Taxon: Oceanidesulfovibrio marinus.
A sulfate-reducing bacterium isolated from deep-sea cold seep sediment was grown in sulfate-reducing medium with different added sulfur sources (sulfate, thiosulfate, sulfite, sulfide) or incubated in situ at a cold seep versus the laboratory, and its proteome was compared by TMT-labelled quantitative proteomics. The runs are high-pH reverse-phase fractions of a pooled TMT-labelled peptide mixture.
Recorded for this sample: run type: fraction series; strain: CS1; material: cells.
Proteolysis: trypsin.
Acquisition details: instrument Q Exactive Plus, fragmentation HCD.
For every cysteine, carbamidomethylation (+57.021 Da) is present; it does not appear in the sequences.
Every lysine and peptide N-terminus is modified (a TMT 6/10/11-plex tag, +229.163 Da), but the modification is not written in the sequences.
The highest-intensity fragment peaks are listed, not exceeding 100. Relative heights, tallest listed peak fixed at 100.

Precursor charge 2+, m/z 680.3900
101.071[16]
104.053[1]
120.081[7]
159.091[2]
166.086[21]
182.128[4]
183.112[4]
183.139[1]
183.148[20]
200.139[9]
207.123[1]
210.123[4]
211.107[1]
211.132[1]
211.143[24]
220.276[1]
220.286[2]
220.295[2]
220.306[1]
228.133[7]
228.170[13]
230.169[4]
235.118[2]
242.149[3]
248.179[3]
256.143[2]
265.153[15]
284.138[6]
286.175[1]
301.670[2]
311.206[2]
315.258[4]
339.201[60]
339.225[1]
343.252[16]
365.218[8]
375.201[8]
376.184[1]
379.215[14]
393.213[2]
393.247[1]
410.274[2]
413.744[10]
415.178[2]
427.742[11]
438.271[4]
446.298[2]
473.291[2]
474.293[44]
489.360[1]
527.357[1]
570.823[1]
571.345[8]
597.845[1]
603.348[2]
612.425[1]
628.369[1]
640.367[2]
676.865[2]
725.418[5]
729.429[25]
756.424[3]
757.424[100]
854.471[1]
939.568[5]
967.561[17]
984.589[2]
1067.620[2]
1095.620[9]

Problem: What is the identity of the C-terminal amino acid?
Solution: Phenylalanine (F).

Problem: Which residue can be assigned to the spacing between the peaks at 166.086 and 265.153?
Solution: For a gap of 99.067, the match is valine (V), with residue mass 99.068.

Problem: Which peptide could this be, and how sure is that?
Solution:
* IMPWPLQVF [99%]

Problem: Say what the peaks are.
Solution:
101.071 immonium Q
104.053 immonium M
120.081 immonium F
159.091 immonium W
166.086 y1
183.148 int PL-CO
200.139 int QV-CO
211.143 int PL
228.133 int QV
230.169 cleaved tag
242.149 int LQ
256.143 int PW-CO
265.153 y2
284.138 int PW
315.258 a1
339.201 int PLQ
343.252 b1
375.201 y3-H2O
376.184 y3-NH3
393.213 y3
415.178 int MPW
438.271 int PLQV
446.298 a2
474.293 b2
571.345 b3
603.348 y5
729.429 a4
757.424 b4
854.471 b5
939.568 a6
967.561 b6
1067.620 a7
1095.620 b7

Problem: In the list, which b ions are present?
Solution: b1, b2, b3, b4, b5, b6 and b7.

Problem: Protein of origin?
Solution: Alpha/beta hydrolase (E8L03_12755, A0ABX6NGL7), residues 133 to 141 (not unique: other genes encoding it, 1).

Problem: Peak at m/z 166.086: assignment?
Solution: That's y1 at m/z 166.086, in other words the last residue (F), charge 1+.